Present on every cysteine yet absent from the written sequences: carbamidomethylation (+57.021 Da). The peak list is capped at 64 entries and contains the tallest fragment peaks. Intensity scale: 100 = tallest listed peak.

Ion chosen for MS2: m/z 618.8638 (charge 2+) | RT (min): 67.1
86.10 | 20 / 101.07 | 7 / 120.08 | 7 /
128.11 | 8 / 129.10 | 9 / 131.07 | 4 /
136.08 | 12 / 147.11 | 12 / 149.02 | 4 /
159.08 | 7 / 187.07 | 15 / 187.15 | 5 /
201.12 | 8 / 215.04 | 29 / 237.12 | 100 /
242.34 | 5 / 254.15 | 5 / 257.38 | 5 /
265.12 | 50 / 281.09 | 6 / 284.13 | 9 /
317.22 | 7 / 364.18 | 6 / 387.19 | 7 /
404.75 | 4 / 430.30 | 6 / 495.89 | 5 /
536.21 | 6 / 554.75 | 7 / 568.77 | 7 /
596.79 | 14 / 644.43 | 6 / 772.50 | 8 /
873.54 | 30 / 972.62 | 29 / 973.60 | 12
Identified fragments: y1 +K (147.11), y3 +GL (317.22), y4 +L (430.30), y6 +TL (644.43), y7 +Q (772.50), y8 +T (873.54), y9 +V (972.62), b2 +TY (265.12), b3 +V (364.18), y1-H2O (129.10), a2 (237.12), int(VT) (201.12), L/I immonium (86.10), Q immonium (101.07), Y immonium (136.08)
Best hit: TYVTQTLLGLK
Posterior probability: 99%
Elemental formula: C57H97N13O17
Bond coverage: 7 of 10
From protein: Cell division control protein 15 (CDC15, P27636)
Protein positions: 125-135
Stretches of unproven order: T1-Y2, T6-L7, G9-L10

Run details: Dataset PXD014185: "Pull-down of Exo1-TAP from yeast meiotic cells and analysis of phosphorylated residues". The sample was prepared from Saccharomyces cerevisiae. Sample details: strain: VBD2070; material: meiotic cells; genotype: ndt80 deletion, Exo1-TAP, inducible CDC5; treatment: CDC5 induction; time: 8 h 15 min in meiosis (1 h 15 min after CDC5 induction); medium: sporulation medium; extract: Exo1-TAP pull-down, excised gel band. The digest was prepared with trypsin. For these measurements the instrument was Q Exactive HF-X and fragmentation was done by HCD.